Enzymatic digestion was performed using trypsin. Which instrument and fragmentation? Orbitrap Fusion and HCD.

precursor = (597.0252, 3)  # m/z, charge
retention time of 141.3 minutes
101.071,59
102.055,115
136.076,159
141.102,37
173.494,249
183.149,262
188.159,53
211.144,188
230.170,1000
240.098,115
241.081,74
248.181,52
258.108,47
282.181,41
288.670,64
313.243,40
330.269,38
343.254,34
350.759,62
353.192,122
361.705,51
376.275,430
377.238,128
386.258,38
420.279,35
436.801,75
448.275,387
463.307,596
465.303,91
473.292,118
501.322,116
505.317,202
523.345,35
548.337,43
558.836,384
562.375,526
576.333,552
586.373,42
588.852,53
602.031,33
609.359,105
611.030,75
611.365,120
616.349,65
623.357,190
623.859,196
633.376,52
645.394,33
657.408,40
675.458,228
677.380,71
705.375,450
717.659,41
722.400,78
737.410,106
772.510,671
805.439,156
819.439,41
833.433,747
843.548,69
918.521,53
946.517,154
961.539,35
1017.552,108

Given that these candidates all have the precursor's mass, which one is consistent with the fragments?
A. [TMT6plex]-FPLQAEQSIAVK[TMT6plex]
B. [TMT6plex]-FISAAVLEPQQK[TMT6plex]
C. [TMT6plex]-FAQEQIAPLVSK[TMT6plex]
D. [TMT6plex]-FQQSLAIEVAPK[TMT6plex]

Pick C, [TMT6plex]-FAQEQIAPLVSK[TMT6plex].

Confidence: 0.99
Labelled peaks: 101.071 -> Imm-Q, 102.055 -> Imm-E, 183.149 -> internal PL-CO, 211.144 -> internal PL, 230.170 -> tag ion, 240.098 -> internal QE-H2O, 258.108 -> internal QE, 282.181 -> internal IAP, 376.275 -> y1, 377.238 -> b1, 420.279 -> a2, 448.275 -> b2, 463.307 -> y2, 548.337 -> a3, 562.375 -> y3, 576.333 -> b3, 675.458 -> y4, 677.380 -> a4, 705.375 -> b4, 772.510 -> y5, 805.439 -> a5, 833.433 -> b5, 843.548 -> y6, 918.521 -> a6, 946.517 -> b6, 1017.552 -> b7